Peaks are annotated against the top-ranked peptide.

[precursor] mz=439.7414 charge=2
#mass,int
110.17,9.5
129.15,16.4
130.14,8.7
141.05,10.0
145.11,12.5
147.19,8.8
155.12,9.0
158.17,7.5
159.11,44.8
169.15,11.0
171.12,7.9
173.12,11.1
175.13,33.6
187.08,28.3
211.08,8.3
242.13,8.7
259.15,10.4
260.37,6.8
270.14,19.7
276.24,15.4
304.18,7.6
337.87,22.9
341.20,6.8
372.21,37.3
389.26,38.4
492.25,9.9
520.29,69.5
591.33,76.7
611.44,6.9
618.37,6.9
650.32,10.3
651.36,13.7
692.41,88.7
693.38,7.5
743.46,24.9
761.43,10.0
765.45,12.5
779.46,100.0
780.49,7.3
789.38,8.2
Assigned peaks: 175.13 is y1 +R; 276.24 is y2 +T; 389.26 is y3 +L; 520.29 is y4 +M; 591.33 is y5 +A; 692.41 is y6 +T; 779.46 is y7 +S; 187.08 is b2 +VS; 158.17 is y1-NH3; 259.15 is y2-NH3; 372.21 is y3-NH3; 337.87 is y6-H2O^2; 761.43 is y7-H2O; 169.15 is b2-H2O; 270.14 is b3-H2O; 341.20 is b4-H2O; 159.11 is a2; 693.38 is y6 isotope; 780.49 is y7 isotope
Hits: {"VSTAMLTR": 0.99}
Chemical formula: C36H67N11O12S
Theoretical neutral mass: 877.4691 Da
Mass error: -1.0 ppm
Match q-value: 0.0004
Observed mass: 877.468 Da
Residues the ladder does not order: none

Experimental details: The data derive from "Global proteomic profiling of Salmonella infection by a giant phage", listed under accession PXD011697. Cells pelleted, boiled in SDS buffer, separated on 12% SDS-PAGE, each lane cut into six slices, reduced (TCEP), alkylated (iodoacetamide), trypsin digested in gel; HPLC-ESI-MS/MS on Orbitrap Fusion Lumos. Conditions of this sample: organism: Salmonella enterica serovar Typhimurium; material: cells; medium: M9CA medium with glucose. Digest: trypsin. Recorded on Orbitrap Fusion Lumos. Fragment masses are of low resolution, good to about 0.5 m/z.